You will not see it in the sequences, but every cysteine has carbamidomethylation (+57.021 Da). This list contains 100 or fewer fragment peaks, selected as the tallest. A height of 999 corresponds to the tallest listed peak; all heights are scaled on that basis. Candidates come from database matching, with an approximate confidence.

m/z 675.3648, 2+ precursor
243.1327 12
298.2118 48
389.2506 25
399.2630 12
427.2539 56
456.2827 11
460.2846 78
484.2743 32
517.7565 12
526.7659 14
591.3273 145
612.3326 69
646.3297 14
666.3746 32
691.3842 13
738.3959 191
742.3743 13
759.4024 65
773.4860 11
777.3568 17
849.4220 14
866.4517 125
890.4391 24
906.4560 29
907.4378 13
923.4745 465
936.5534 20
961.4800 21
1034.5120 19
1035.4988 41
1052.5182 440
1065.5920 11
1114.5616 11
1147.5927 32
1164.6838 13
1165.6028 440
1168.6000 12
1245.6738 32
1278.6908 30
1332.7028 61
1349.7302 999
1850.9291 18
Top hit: ALIEGQFMAK(+86.04)R
Assignment confidence: 90%
Calculated mass: 1348.7173 Da; Precursor mass error: -1.7 ppm; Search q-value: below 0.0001; From protein: Xylulose kinase (Xylb, Q3TNA1); Protein positions: 425-435; Organism: Mus musculus; Precursor neutral mass: 1348.715 Da
Interpreted peaks:
389.2506 → y2 +K(+86.04)R
460.2846 → y3 +A
591.3273 → y4 +M
738.3959 → y5 +F
866.4517 → y6 +Q
923.4745 → y7 +G
1052.5182 → y8 +E
526.7659 → y8 2+
1165.6028 → y9 +I
1278.6908 → y10 +L
298.2118 → b3 +ALI
427.2539 → b4 +E
484.2743 → b5 +G
612.3326 → b6 +Q
759.4024 → b7 +F
890.4391 → b8 +M
961.4800 → b9 +A
849.4220 → y6-NH3
906.4560 → y7-NH3
1034.5120 → y8-H2O
1035.4988 → y8-NH3
517.7565 → y8-H2O 2+
1147.5927 → y9-H2O
742.3743 → b7-NH3
456.2827 → a5
1349.7302 → precursor
243.1327 → internal IE

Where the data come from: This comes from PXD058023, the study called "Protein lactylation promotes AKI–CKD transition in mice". Sample species: Mus musculus. Enzyme: trypsin. Acquisition instrument: timsTOF Pro. Note that fragments of known charge are reported as if singly charged.